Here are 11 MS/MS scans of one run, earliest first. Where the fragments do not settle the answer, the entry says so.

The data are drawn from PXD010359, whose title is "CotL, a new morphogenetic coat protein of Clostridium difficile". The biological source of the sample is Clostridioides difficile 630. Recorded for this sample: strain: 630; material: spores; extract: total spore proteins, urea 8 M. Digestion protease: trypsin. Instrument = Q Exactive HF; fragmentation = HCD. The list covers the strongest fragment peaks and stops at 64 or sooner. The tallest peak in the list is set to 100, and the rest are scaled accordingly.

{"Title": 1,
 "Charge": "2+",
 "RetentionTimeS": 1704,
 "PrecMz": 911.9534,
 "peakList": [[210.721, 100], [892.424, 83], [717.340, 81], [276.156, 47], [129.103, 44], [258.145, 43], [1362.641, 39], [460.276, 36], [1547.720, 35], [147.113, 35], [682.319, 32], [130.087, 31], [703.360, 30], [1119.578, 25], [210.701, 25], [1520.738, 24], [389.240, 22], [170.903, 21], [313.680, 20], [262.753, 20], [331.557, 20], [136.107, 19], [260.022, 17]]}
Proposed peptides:
- FRKEESDNINEALEK picked at isotope +1: high
Intensity explained: 58%
Precursor neutral mass: 1821.892 Da (M+1 peak)
Assigned peaks:
m/z 129.103: y1-H2O
m/z 130.087: y1-NH3
m/z 147.113: y1
m/z 258.145: y2-H2O
m/z 276.156: y2
m/z 389.240: y3
m/z 460.276: y4
m/z 703.360: y6
m/z 717.340: b12^2
m/z 892.424: b7
m/z 1362.641: b11

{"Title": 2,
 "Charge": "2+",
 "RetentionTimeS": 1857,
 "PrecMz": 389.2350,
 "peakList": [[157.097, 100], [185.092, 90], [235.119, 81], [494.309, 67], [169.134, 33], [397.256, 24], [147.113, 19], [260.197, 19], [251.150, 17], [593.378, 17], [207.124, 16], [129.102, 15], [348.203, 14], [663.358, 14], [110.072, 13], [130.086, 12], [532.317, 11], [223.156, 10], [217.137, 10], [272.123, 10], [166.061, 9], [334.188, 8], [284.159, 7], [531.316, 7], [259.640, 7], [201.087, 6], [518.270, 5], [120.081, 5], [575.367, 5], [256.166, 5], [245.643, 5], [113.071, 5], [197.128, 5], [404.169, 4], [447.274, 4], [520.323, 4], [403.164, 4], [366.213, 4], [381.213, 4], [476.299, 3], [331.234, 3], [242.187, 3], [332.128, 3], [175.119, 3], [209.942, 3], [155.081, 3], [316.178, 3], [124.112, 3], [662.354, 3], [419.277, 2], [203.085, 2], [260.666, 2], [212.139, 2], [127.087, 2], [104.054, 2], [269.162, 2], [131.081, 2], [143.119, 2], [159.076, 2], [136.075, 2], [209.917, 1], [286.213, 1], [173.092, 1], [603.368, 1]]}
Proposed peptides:
- [Delta:H(2)C(2)]-SAVPHIK: moderate
Precursor neutral mass: 776.455 Da
Assigned peaks:
m/z 110.072: H immonium
m/z 129.102: y1-H2O
m/z 130.086: y1-NH3
m/z 147.113: y1
m/z 157.097: a2
m/z 169.134: int. VP-CO
m/z 185.092: b2
m/z 197.128: int. VP
m/z 207.124: int. PH-CO
m/z 223.156: int. HI-CO
m/z 235.119: int. PH
m/z 242.187: y2-H2O
m/z 251.150: int. HI
m/z 256.166: a3
m/z 259.640: b5^2
m/z 260.197: y2
m/z 284.159: b3
m/z 334.188: int. VPH
m/z 348.203: int. PHI
m/z 381.213: b4
m/z 397.256: y3
m/z 447.274: int. VPHI
m/z 476.299: y4-H2O
m/z 494.309: y4
m/z 518.270: b5
m/z 593.378: y5

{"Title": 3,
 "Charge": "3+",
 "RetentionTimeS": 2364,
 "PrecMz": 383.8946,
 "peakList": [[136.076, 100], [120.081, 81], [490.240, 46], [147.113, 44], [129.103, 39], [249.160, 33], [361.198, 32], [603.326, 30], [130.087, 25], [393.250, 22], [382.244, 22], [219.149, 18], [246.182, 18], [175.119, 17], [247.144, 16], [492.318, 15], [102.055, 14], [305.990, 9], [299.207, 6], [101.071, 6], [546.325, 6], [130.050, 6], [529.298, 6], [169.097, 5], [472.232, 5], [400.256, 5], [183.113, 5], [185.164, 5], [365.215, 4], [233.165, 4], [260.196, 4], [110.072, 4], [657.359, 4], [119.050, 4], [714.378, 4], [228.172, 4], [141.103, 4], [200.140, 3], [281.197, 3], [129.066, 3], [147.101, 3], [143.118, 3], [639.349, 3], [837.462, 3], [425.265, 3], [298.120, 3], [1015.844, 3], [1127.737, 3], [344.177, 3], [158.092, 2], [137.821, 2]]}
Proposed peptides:
- KGLTEQVFVK picked at isotope +1: very high
Intensity explained: 46%
Precursor neutral mass: 1148.662 Da (M+1 peak)
Assigned peaks:
m/z 101.071: Q immonium
m/z 102.055: E immonium
m/z 120.081: F immonium
m/z 129.103: y1-H2O
m/z 130.087: y1-NH3
m/z 141.103: b3-H2O^2
m/z 147.113: y1
m/z 169.097: b2-NH3
m/z 228.172: y2-H2O
m/z 246.182: y2
m/z 281.197: b3-H2O
m/z 299.207: b3
m/z 382.244: b4-H2O
m/z 393.250: y3
m/z 400.256: b4
m/z 492.318: y4
m/z 529.298: b5
m/z 639.349: b6-H2O
m/z 657.359: b6

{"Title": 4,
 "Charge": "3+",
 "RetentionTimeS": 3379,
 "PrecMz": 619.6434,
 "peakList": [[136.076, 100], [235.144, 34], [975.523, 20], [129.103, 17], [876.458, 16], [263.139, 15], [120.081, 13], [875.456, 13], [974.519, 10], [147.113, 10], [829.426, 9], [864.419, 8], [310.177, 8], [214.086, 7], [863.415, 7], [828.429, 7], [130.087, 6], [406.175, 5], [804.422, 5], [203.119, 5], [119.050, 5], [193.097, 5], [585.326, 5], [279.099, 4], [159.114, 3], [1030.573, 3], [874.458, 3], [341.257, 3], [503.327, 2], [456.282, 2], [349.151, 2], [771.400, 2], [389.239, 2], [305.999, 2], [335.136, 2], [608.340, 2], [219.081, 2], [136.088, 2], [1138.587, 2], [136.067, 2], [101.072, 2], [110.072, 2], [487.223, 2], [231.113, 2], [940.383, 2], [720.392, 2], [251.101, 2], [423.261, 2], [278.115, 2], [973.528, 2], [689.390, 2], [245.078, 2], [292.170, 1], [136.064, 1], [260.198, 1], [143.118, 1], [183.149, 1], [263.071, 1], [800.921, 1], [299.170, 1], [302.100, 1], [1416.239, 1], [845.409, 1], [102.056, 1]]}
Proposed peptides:
- KIVDEYDYGYNAIYK picked at isotope +3: very high
Intensity explained: 49%
Precursor neutral mass: 1855.908 Da (M+3 peak)
Assigned peaks:
m/z 102.056: E immonium
m/z 129.103: y1-H2O
m/z 130.087: y1-NH3
m/z 136.076: Y immonium
m/z 147.113: y1
m/z 299.170: int. NAI
m/z 310.177: y2
m/z 335.136: int. GYN
m/z 341.257: b3
m/z 349.151: int. YNA
m/z 406.175: int. GYNA
m/z 423.261: y3
m/z 456.282: b4
m/z 585.326: b5
m/z 608.340: y5
m/z 771.400: y6
m/z 828.429: y7
m/z 829.426: y7 M+1
m/z 845.409: b7-H2O
m/z 863.415: b7
m/z 864.419: b7 M+1

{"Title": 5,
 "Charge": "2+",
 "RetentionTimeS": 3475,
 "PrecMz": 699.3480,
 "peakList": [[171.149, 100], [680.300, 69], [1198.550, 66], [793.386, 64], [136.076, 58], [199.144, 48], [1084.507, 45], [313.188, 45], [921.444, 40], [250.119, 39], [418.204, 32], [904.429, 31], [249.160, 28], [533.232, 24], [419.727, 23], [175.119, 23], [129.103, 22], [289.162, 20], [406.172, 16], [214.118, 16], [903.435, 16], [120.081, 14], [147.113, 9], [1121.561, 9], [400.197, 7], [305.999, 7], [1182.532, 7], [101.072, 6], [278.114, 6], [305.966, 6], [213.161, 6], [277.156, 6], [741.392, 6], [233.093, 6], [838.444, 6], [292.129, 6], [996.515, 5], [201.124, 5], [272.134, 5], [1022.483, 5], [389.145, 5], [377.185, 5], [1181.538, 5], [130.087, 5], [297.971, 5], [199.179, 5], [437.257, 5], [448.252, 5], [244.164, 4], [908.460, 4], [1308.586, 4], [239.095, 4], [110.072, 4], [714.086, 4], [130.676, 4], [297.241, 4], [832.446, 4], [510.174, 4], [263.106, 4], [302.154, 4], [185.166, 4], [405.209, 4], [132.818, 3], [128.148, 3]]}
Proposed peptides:
- VVNYQLFDENR picked at isotope +1: very high
Intensity explained: 73%
Precursor neutral mass: 1396.681 Da (M+1 peak)
Assigned peaks:
m/z 101.072: Q immonium
m/z 120.081: F immonium
m/z 136.076: Y immonium
m/z 171.149: a2
m/z 175.119: y1
m/z 199.144: b2
m/z 214.118: int. VN
m/z 250.119: int. NY-CO
m/z 272.134: y2-NH3
m/z 278.114: int. NY
m/z 289.162: y2
m/z 292.129: int. YQ
m/z 313.188: b3
m/z 377.185: int. VNY
m/z 400.197: y3-H2O
m/z 406.172: int. NYQ
m/z 418.204: y3
m/z 533.232: y4
m/z 680.300: y5
m/z 793.386: y6
m/z 903.435: y7-H2O
m/z 921.444: y7
m/z 1084.507: y8
m/z 1198.550: y9

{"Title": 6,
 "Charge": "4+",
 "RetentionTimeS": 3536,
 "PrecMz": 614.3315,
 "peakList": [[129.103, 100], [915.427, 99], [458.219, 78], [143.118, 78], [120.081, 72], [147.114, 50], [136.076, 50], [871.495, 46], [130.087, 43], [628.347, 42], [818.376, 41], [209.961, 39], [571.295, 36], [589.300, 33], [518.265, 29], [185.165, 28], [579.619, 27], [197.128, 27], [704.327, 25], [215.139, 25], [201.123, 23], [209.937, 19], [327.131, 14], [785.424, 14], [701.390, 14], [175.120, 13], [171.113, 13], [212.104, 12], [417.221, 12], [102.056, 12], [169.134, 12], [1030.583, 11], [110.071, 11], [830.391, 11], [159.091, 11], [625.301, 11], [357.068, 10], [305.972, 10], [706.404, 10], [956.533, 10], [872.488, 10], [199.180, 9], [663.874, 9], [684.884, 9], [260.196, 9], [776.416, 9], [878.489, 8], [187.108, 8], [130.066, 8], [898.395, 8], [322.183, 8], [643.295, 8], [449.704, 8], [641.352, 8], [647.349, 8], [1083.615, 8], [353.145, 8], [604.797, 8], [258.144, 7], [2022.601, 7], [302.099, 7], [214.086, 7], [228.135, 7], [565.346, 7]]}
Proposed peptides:
- VKSLDELKDGAVIAVPNDATNGAR picked at isotope +1: high
Intensity explained: 34%
Precursor neutral mass: 2453.297 Da (M+1 peak)
Assigned peaks:
m/z 102.056: E immonium
m/z 175.120: y1
m/z 228.135: int. GAV
m/z 327.131: int. PND
m/z 417.221: y4
m/z 449.704: y9-NH3^2
m/z 458.219: y9^2
m/z 518.265: y5
m/z 571.295: y6-H2O
m/z 589.300: y6
m/z 628.347: b12^2
m/z 684.884: b13^2
m/z 704.327: y7
m/z 785.424: y23^3
m/z 818.376: y8
m/z 898.395: y9-NH3
m/z 915.427: y9

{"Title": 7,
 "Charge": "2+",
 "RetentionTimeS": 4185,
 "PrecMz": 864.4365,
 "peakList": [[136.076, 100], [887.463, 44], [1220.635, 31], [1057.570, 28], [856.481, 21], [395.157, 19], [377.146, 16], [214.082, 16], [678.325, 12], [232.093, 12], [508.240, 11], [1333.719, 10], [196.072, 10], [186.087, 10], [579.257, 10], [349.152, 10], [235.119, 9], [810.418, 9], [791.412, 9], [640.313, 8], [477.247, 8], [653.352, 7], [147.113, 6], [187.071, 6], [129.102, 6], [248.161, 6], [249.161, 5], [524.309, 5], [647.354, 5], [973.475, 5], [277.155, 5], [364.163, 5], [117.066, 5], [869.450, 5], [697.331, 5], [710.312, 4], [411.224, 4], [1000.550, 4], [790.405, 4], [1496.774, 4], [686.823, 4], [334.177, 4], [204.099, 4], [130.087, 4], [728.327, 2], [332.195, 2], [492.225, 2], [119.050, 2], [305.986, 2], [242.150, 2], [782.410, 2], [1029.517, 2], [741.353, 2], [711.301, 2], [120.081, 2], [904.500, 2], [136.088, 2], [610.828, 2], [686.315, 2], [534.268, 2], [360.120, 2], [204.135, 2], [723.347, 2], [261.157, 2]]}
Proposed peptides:
- [Carbamidomethyl]-SSYLYGLPHELYTK: moderate
Precursor neutral mass: 1726.858 Da
Assigned peaks:
m/z 117.066: a1
m/z 129.102: y1-H2O
m/z 130.087: y1-NH3
m/z 136.076: Y immonium
m/z 147.113: y1
m/z 204.099: a2
m/z 214.082: b2-H2O
m/z 232.093: b2
m/z 235.119: int. PH
m/z 248.161: y2
m/z 249.161: int. YL-CO
m/z 277.155: int. YL
m/z 334.177: int. LYG
m/z 364.163: int. PHE
m/z 377.146: b3-H2O
m/z 395.157: b3
m/z 411.224: y3
m/z 477.247: int. LPHE
m/z 508.240: b4
m/z 524.309: y4
m/z 640.313: int. PHELY
m/z 653.352: y5
m/z 710.312: b6-H2O
m/z 728.327: b6
m/z 741.353: int. PHELYT
m/z 790.405: y6
m/z 869.450: y7-H2O
m/z 887.463: y7
m/z 1000.550: y8
m/z 1057.570: y9
m/z 1220.635: y10
m/z 1333.719: y11
m/z 1496.774: y12

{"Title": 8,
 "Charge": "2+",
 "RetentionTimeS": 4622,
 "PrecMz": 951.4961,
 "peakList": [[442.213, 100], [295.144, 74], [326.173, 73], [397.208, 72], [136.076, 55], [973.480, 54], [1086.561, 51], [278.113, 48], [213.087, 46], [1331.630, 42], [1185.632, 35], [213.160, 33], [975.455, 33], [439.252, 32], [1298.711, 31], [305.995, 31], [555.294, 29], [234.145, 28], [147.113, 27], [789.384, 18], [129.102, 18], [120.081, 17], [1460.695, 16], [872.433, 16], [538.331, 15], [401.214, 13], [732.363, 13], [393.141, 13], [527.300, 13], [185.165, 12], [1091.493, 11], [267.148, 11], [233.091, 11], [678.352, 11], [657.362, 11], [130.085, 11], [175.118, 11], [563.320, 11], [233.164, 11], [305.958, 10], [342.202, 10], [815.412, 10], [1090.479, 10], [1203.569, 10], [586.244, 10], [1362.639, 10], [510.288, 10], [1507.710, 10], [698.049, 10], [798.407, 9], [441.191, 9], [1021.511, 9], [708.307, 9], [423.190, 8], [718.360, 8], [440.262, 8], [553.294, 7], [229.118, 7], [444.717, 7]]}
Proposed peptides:
- YNPDILVITGHDAMTIK picked at isotope +1: very high
Intensity explained: 36%
Precursor neutral mass: 1900.978 Da (M+1 peak)
Assigned peaks:
m/z 129.102: y1-H2O
m/z 130.085: y1-NH3
m/z 136.076: Y immonium
m/z 147.113: y1
m/z 278.113: b2
m/z 326.173: int. PDI
m/z 342.202: int. DIL
m/z 563.320: y5
m/z 586.244: b5-NH3
m/z 678.352: y6
m/z 798.407: b7-NH3
m/z 815.412: y7
m/z 872.433: y8
m/z 973.480: y9
m/z 1086.561: y10
m/z 1185.632: y11
m/z 1298.711: y12

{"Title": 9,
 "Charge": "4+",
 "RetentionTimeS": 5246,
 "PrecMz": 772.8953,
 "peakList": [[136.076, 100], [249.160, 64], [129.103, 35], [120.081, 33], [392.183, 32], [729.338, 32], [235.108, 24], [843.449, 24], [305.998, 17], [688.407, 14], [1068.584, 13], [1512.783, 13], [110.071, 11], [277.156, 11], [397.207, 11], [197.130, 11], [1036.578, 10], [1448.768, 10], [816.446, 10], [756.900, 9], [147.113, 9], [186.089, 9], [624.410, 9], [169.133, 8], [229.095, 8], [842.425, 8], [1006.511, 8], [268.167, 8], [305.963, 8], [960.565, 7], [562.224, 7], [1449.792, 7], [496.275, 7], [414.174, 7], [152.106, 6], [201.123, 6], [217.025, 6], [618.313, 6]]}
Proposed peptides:
- LYDFANNNPAVEVKPVDYVNHPAIIM[Oxidation]K picked at isotope +1: low
Precursor neutral mass: 3087.552 Da (M+1 peak)
Assigned peaks:
m/z 110.071: H immonium
m/z 120.081: F immonium
m/z 129.103: y1-H2O
m/z 136.076: Y immonium
m/z 147.113: y1
m/z 169.133: int. PV-CO
m/z 186.089: int. AN
m/z 197.130: int. PV
m/z 229.095: int. NN
m/z 249.160: a2
m/z 268.167: int. PAV
m/z 277.156: b2
m/z 392.183: b3
m/z 397.207: int. PAVE
m/z 414.174: int. ANNN
m/z 496.275: int. PAVEV
m/z 624.410: y6-CH4SO
m/z 688.407: y6
m/z 756.900: y13^2
m/z 1036.578: y19-CH4SO^2
m/z 1068.584: y19^2
m/z 1512.783: y13

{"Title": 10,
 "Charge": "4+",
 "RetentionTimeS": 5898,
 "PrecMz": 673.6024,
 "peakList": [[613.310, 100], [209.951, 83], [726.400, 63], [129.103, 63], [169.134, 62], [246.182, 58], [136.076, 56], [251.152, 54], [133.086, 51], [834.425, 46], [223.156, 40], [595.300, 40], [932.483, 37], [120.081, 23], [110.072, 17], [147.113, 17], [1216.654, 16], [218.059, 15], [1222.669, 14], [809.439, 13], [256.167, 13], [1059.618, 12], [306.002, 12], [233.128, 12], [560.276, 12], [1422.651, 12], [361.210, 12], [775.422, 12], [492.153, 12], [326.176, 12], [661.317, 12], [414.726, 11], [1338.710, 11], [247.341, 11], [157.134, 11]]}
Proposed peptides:
- HLFGSAITPVGC[Carbamidomethyl]LDYTENILKDVK picked at isotope +1: high
Intensity explained: 65%
Precursor neutral mass: 2690.380 Da (M+1 peak)
Assigned peaks:
m/z 110.072: H immonium
m/z 120.081: F immonium
m/z 129.103: y1-H2O
m/z 136.076: Y immonium
m/z 147.113: y1
m/z 218.059: int. GC[Carbamidomethyl]
m/z 223.156: a2
m/z 246.182: y2
m/z 251.152: b2
m/z 361.210: y3
m/z 595.300: b6-H2O
m/z 613.310: b6
m/z 726.400: b7
m/z 809.439: b8-H2O
m/z 834.425: y14^2
m/z 932.483: y16^2
m/z 1059.618: y9
m/z 1222.669: y10

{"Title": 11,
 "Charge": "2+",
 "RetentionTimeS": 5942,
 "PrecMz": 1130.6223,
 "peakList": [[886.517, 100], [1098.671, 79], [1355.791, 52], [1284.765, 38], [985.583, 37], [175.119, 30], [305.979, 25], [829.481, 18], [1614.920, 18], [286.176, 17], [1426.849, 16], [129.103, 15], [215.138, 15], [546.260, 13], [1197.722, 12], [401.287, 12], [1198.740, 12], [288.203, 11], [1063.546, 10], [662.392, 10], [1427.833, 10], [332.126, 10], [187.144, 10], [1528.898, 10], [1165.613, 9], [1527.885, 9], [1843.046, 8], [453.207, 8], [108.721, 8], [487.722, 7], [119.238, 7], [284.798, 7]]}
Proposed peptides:
- TIAMEVSTAASVLVGGSNAVILR picked at isotope +1: very high
Intensity explained: 80%
Precursor neutral mass: 2259.230 Da (M+1 peak)
Assigned peaks:
m/z 175.119: y1
m/z 187.144: a2
m/z 215.138: b2
m/z 286.176: b3
m/z 288.203: y2
m/z 332.126: int. AME
m/z 401.287: y3
m/z 546.260: b5
m/z 829.481: y8
m/z 886.517: y9
m/z 985.583: y10
m/z 1098.671: y11
m/z 1197.722: y12
m/z 1284.765: y13
m/z 1355.791: y14
m/z 1426.849: y15
m/z 1527.885: y16
m/z 1528.898: y16 M+1
m/z 1614.920: y17
m/z 1843.046: y19